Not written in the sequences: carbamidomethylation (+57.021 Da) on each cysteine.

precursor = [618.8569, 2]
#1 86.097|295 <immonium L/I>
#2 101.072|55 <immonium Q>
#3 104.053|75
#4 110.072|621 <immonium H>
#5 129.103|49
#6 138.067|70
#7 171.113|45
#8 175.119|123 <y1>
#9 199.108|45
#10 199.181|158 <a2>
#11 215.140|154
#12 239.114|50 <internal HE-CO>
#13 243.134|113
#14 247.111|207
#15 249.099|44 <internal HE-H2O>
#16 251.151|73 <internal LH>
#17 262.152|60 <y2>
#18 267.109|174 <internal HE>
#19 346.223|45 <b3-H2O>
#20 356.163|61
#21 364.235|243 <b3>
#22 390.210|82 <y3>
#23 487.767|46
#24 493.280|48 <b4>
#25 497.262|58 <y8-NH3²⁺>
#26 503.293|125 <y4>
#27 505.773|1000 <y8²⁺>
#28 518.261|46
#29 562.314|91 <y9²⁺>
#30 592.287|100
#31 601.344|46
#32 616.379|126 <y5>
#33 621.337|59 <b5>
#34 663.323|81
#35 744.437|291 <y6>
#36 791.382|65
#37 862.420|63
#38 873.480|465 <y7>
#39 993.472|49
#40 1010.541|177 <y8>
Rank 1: LLHEQLLQSR, almost certain
Modified residues: none | Matched intensity: 77% | Bonds covered: 9 of 9 | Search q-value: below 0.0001 | Precursor neutral mass: 1235.699 Da | Stretches of unproven order: none

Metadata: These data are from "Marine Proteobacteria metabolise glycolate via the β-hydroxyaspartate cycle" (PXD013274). Sample origin: Paracoccus denitrificans PD1222. Proteolytic enzyme: trypsin. Mass spectrometer: Q Exactive.